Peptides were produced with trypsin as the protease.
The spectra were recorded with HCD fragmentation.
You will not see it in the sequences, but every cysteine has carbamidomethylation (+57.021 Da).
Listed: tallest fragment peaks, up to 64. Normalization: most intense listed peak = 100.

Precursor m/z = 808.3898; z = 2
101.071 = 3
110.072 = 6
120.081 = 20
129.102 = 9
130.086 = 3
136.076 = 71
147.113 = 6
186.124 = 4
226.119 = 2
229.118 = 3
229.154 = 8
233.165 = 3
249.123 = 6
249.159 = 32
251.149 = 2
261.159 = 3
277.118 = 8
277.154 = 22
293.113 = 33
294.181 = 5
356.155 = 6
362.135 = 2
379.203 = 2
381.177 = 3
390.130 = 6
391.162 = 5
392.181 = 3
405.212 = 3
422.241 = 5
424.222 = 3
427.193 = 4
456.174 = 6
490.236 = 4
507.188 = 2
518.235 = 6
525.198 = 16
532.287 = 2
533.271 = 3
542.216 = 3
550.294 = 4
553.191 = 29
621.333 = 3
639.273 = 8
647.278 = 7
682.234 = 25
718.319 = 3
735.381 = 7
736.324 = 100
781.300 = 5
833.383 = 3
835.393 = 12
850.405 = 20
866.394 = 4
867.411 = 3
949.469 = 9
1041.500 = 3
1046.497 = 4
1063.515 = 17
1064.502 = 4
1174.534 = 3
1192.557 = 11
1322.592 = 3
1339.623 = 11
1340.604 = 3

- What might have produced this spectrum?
  YLFENVDNAQQFK
Estimated confidence: 99%

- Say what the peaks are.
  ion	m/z
immonium Y	136.076
a(2)	249.159
b(2)	277.154
y(7)	850.405
immonium F	120.081
y(9)	1063.515
y(10)	1192.557
y(11)	1339.623
y(1)-H2O	129.102
y(8)	949.469
int FE	277.118
y(6)	735.381
y(1)	147.113
int FE-CO	249.123
y(2)	294.181
y(3)	422.241
int FEN	391.162
y(9)-NH3	1046.497
y(4)	550.294
y(5)	621.333
int LF-CO	233.165
y(1)-NH3	130.086
immonium Q	101.071
y(3)-NH3	405.212
b(3)	424.222
y(7)-NH3	833.383
y(4)-NH3	533.271
b(11)	1322.592
int LF	261.159
y(4)-H2O	532.287

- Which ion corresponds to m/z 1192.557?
  The annotation at m/z 1192.557 is y(10), which stands for the last 10 residues (ENVDNAQQFK), charge 1+.

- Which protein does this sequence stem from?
  Heme oxygenase 2 (HMOX2, P30519), residues 187 to 199.

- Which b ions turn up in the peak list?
  b2, b3 and b11.

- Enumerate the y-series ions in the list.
  y1, y2, y3, y4, y5, y6, y7, y8, y9, y10 and y11.